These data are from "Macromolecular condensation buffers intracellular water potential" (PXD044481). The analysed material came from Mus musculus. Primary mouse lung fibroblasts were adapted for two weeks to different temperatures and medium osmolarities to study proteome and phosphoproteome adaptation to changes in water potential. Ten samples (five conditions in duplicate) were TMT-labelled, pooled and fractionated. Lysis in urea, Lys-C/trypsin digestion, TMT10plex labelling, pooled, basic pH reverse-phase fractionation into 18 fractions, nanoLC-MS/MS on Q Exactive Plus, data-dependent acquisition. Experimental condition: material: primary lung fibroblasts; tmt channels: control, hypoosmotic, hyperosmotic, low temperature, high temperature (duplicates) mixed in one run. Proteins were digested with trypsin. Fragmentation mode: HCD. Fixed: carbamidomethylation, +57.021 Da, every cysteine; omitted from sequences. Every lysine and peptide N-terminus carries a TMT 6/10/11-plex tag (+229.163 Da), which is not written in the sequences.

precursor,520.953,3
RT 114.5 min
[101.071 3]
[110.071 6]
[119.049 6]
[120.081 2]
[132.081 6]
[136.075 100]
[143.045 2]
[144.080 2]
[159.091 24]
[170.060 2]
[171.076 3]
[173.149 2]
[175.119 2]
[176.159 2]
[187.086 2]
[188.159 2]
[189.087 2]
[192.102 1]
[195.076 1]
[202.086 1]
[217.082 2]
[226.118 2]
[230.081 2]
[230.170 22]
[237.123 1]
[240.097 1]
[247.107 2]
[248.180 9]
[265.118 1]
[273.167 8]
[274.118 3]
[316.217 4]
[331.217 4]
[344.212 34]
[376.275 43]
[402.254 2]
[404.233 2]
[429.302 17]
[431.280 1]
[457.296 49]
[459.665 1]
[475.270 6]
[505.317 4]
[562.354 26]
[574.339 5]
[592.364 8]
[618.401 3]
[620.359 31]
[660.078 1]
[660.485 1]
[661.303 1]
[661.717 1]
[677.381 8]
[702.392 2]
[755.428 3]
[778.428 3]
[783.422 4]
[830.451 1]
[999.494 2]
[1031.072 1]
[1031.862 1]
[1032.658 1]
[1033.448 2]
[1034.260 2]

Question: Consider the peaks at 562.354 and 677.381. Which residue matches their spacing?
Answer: The peaks are 115.027 apart, matching aspartate (D) with residue mass 115.027.

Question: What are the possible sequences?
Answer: NLYYTDWK
Estimated probability: 0.99

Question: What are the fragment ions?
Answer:
* 376.275 = y1
* 562.354 = y2
* 677.381 = y3
* 778.428 = y4
* 344.212 = b1
* 457.296 = b2
* 620.359 = b3
* 783.422 = b4
* 999.494 = b6
* 273.167 = y2-NH3++
* 316.217 = a1
* 429.302 = a2
* 592.364 = a3
* 755.428 = a4
* 189.087 = internal-TD-CO
* 217.082 = internal-TD
* 237.123 = internal-YT-CO
* 247.107 = internal-YT-H2O
* 265.118 = internal-YT
* 136.075 = Imm-Y
* 159.091 = Imm-W
* 230.170 = intact tag

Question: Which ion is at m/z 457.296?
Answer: It is b2 at m/z 457.296: the first 2 residues (NL), charge 1+.

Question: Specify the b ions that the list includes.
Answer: b1, b2, b3, b4 and b6.

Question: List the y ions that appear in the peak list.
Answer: y1, y2, y3 and y4.